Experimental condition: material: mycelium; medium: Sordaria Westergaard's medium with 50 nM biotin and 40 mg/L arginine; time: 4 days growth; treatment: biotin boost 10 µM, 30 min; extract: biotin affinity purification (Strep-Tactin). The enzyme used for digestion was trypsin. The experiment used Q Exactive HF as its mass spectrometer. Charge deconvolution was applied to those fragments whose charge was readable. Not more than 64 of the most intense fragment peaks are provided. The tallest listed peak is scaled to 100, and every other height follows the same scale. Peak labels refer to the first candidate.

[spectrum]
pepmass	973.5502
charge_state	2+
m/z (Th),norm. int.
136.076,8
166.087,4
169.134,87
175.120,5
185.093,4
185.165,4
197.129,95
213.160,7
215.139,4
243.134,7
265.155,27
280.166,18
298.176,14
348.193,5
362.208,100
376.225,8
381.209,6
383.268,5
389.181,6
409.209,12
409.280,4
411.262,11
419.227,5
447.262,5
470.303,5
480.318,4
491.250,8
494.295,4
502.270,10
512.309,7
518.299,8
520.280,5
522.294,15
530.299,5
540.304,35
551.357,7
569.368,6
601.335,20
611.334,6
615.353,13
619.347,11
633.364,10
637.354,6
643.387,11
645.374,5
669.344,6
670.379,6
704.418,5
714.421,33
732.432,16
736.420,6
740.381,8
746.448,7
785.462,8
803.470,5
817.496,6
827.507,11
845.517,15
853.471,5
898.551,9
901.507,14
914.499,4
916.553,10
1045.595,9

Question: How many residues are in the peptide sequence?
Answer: 18 residues in total.

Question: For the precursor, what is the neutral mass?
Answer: First m/z − 1.00728, then × 2: 1945.086 Da.

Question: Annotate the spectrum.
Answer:
166.087	y1
265.155	y2
362.208	y3
491.250	y4
901.507	y8
213.160	b2
376.225	b3
447.262	b4
518.299	b5
619.347	b6
732.432	b7
845.517	b8
916.553	b9
1045.595	b10
601.335	b6-H2O
714.421	b7-H2O
827.507	b8-H2O
898.551	b9-H2O
185.165	a2
280.166	internal-PSL-H2O
298.176	internal-PSL
348.193	internal-LYA
411.262	internal-PSLL
419.227	internal-LYAA
540.304	internal-PSLLE
637.354	internal-PSLLEP
136.076	imm. Y

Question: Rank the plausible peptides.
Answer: VLYAATLLAEPSLLEPVF
How sure: 99%
Alternatives: none close